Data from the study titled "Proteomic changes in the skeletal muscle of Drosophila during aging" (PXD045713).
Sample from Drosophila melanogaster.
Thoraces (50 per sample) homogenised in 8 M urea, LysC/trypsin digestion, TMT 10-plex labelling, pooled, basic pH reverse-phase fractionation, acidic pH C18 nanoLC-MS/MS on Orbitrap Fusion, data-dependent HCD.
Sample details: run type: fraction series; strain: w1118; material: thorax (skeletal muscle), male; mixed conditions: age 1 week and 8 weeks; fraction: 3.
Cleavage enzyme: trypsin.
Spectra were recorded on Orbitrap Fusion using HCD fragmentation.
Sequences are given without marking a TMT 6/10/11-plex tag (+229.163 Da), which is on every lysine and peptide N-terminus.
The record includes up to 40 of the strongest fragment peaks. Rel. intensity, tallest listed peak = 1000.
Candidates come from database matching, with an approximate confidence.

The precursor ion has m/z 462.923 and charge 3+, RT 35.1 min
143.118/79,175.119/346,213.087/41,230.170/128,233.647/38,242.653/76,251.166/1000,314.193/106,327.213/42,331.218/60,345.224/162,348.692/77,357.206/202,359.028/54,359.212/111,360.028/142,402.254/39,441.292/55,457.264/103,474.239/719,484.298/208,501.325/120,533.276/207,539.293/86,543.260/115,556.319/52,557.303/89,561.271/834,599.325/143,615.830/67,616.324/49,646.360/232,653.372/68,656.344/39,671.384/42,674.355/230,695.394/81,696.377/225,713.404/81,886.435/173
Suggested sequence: EDSLPDGLRR
Confidence in the match: confident
Other candidates: none found
Calculated monoisotopic mass: 1385.7466 Da
Bonds covered: 7 of 9
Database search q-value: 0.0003
Precursor neutral mass: 1385.747 Da
Residues the ladder does not order: P5-D6, G7-L8
Explained peaks: 175.119 -> y1, 331.218 -> y2, 501.325 -> y4, 251.166 -> y4^2, 713.404 -> y6, 357.206 -> y6^2, 457.264 -> y8^2, 359.212 -> b1, 474.239 -> b2, 561.271 -> b3, 674.355 -> b4, 886.435 -> b6, 314.193 -> y2-NH3, 484.298 -> y4-NH3, 242.653 -> y4-NH3^2, 599.325 -> y5-NH3, 695.394 -> y6-H2O, 696.377 -> y6-NH3, 348.692 -> y6-NH3^2, 543.260 -> b3-H2O, 656.344 -> b4-H2O, 533.276 -> a3, 646.360 -> a4, 213.087 -> internal-PD, 327.213 -> internal-GLR, 539.293 -> internal-PDGLR, 230.170 -> tag ion